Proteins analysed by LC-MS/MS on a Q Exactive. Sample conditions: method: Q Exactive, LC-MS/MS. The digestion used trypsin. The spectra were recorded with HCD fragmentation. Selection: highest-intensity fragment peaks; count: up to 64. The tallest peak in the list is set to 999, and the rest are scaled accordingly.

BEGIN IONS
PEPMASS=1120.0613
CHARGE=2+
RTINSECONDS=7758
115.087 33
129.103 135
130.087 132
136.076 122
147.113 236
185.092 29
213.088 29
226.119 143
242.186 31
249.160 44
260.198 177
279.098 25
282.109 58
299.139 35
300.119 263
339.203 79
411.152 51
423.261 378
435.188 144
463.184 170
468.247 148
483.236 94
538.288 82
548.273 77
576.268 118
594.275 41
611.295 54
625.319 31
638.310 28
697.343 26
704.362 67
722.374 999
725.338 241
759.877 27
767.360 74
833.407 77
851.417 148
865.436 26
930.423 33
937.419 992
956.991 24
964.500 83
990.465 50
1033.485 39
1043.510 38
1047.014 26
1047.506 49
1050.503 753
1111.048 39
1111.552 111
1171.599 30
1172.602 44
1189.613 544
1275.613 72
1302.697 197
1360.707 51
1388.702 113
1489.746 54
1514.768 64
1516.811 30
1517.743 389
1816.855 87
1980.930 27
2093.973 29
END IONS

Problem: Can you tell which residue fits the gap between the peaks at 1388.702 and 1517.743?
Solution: Observed difference: 129.041. Matching residue: glutamate (E). Residue mass: 129.043.

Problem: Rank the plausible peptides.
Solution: YYRQNPDIPQLEPSDYLK
Assignment confidence: confident, 99%

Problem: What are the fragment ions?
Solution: y1 = 147.113; y2 = 260.198; y3 = 423.261; y4 = 538.288; y5 = 625.319; y6 = 722.374; y7 = 851.417; y8 = 964.500; y10 = 1189.613; y11 = 1302.697; y13 = 1514.768; y16++ = 956.991; b3 = 483.236; b4 = 611.295; b5 = 725.338; b7 = 937.419; b8 = 1050.503; b10 = 1275.613; b10++ = 638.310; b11 = 1388.702; b12 = 1517.743; b15 = 1816.855; b16++ = 990.465; b17++ = 1047.014; y1-H2O = 129.103; y1-NH3 = 130.087; y2-H2O = 242.186; y6-H2O = 704.362; y7-H2O = 833.407; y10-H2O = 1171.599; b4-NH3 = 594.275; b8-NH3 = 1033.485; a2 = 299.139; a5 = 697.343; a11 = 1360.707; a12 = 1489.746; parent-H2O++ = 1111.048; parent-NH3++ = 1111.552; int PS = 185.092; int PD = 213.088; int PQ = 226.119; int DY = 279.098; int PSD-H2O = 282.109; int PSD = 300.119; int IPQ = 339.203; int PSDY = 463.184; int PQLE = 468.247; int PSDYL = 576.268; Imm-Y = 136.076

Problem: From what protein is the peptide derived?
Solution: Peroxisomal bifunctional enzyme (EHHADH, Q08426), residues 682 to 699.

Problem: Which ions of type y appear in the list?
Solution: y1, y2, y3, y4, y5, y6, y7, y8, y10, y11, y13 and y16.

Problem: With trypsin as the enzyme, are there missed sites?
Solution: 1 in total, after R3.

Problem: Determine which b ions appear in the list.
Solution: b3, b4, b5, b7, b8, b10, b11, b12, b15, b16 and b17.